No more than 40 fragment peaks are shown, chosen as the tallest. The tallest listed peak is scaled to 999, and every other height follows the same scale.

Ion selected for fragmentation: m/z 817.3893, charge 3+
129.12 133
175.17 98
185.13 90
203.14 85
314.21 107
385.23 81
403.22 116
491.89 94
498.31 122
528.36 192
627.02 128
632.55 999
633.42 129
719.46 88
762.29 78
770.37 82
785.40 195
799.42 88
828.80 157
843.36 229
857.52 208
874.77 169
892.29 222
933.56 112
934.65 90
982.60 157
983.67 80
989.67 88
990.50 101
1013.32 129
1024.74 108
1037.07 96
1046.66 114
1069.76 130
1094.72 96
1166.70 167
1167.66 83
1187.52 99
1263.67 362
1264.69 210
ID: TTEAPCSPGSQQPPSPDELPANVK
Match probability: 0.90
PTMs: none; Monoisotopic mass: 2449.1431 Da; Precursor error: +1.2 ppm; Bond coverage: 6 of 23; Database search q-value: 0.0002; Source protein: Isoform 1 of Protein scribble homolog (Scrib, Q80U72-1); Position in protein: 1278-1301; Taxon: Mus musculus; Measured neutral mass: 2449.146 Da; Residues whose order the peaks leave open: E3-A4, P5-Q12, P14-S15, P16-L19, P20-K24
Identified fragments:
  632.55 y12 2+
  1263.67 y12
  1264.69 y12 13C
  528.36 y5
  1166.70 y11
  982.60 y9
  129.12 y1-H2O
  403.22 b4
  1024.74 y20 2+
  314.21 b3-H2O
  1187.52 b12
  175.17 a2
  1037.07 b21-H2O 2+
  491.89 y9 2+
  185.13 b2-H2O
  203.14 b2
  1167.66 y11 13C
  770.37 y7 or b8-NH3
  385.23 b4-H2O
  983.67 y9 13C

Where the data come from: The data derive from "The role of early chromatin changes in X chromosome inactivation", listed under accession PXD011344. The origin of the sample is Mus musculus. Experimental condition: strain: TX1072 female embryonic stem cell line or derived clone; material: embryonic stem cell nuclear extract; extract: anti-FLAG immunoprecipitation, on-bead digest. Cleavage enzyme: trypsin. Fragmentation was carried out by HCD, with Orbitrap Fusion as the instrument. The fragment scans are low resolution (about ±0.5 m/z).